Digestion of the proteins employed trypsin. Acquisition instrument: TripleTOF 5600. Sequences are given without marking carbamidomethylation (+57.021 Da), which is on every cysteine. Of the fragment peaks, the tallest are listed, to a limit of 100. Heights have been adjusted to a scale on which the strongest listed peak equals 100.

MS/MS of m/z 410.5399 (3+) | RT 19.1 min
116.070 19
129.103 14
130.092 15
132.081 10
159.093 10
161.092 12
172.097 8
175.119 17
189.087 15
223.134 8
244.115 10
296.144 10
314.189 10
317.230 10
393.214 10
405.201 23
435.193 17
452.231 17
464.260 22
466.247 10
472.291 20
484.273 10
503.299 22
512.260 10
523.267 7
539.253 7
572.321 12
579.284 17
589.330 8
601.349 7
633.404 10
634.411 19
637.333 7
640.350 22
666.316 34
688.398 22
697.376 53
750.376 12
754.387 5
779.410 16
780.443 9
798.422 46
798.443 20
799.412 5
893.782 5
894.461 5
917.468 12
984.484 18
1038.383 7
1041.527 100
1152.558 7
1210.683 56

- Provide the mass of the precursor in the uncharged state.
  1228.598 Da, obtained as 3 × (m/z − 1.00728).

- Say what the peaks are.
  159.093 immonium W
161.092 a2
175.119 y1
189.087 b2
503.299 y5
512.260 y10-18^2+
640.350 y6
697.376 y7
798.422 y8
1041.527 y10

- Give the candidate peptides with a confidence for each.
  {"STGWTGHVAGTR": 0.99}

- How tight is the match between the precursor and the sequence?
  By calculation the m/z is 410.5389, which means an error of +2.4 ppm.